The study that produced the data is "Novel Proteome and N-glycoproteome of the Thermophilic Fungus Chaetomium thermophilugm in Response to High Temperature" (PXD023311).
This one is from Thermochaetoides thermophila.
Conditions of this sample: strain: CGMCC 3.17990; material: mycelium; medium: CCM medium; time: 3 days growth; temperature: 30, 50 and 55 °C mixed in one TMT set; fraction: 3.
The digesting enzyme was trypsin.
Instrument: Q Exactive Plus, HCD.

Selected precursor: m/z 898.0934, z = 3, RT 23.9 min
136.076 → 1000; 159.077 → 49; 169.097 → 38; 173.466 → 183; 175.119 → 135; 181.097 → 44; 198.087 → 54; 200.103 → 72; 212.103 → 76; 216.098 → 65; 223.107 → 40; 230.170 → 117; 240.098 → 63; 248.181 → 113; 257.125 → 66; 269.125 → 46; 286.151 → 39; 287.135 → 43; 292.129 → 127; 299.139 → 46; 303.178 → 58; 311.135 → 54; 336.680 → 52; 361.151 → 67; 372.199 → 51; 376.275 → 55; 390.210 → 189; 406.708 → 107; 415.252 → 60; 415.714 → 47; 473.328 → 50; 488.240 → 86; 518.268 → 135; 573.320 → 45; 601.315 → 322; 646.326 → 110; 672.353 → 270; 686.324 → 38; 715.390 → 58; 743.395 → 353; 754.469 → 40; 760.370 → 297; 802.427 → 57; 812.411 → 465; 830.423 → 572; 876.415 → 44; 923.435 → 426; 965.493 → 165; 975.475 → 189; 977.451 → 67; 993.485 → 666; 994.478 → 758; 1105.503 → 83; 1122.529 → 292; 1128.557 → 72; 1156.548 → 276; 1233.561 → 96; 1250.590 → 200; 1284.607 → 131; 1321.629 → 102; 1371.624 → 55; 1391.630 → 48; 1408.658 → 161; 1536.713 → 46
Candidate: [TMT6plex]-GQGEAASYYQSAQQAYNQQSQR (99%)
Intensity explained: 87% | Bonds covered: 19 of 21 | Precursor neutral mass: 2691.258 Da | Peptide ends: one end was not made by the enzyme | Order taken from the database: G1-Q2, G3-E4
Fragment assignments: 136.076 [imm. Y], 159.077 [internal AS], 175.119 [y1], 198.087 [internal QS-H2O], 200.103 [internal AQ], 216.098 [internal QS], 230.170 [intact tag], 257.125 [internal QQ], 269.125 [internal QSA-H2O], 286.151 [y2-NH3], 287.135 [internal QSA], 292.129 [internal YQ], 303.178 [y2], 372.199 [y3-H2O], 390.210 [y3], 415.252 [b2], 518.268 [y4], 573.320 [a4], 601.315 [b4], 646.326 [y5], 672.353 [b5], 715.390 [a6], 743.395 [b6], 760.370 [y6], 802.427 [a7], 812.411 [b7-H2O], 830.423 [b7], 923.435 [y7], 965.493 [a8], 975.475 [b8-H2O], 977.451 [y8-NH3], 993.485 [b8], 994.478 [y8], 1105.503 [y9-NH3], 1122.529 [y9], 1128.557 [a9], 1156.548 [b9], 1233.561 [y10-NH3], 1250.590 [y10], 1284.607 [b10], 1321.629 [y11], 1391.630 [y12-NH3], 1408.658 [y12], 1536.713 [y13]